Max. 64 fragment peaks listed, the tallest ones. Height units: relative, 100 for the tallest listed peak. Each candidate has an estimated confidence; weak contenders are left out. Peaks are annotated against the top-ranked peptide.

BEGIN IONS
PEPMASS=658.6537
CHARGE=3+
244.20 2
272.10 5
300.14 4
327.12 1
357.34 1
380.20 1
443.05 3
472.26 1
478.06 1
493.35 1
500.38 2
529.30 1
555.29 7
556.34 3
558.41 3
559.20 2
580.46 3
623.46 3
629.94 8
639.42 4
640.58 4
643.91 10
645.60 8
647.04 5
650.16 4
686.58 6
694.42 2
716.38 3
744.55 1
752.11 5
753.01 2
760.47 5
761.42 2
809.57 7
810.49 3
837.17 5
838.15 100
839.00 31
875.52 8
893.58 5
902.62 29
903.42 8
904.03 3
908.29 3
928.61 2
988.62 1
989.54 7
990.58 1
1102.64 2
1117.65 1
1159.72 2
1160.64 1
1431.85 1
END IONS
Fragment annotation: 272.10 [a2+] | 300.14 [b2+] | 500.38 [y9++] | 580.46 [y10++] | 623.46 [y5+] | 629.94 [y11++] | 686.58 [y12++] | 694.42 [y6+] | 716.38 [b6+] | 752.11 [y13++] | 838.15 [y15++] | 893.58 [y16-H2O++] | 902.62 [y16++] | 928.61 [y8+]
Call: [Carbamidomethyl]-IEGDMIVC[Carbamidomethyl]AAYAHELPK
P(correct): 80%
Observed mass: 1972.939 Da

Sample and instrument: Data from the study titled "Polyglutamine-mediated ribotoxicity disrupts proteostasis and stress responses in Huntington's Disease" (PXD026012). Species in the dataset: Homo sapiens and Mus musculus. The sample: method: CID, ion trap MS/MS peak list (MaxQuant). The enzyme used for digestion was trypsin. The fragment scans are low resolution (about ±0.5 m/z).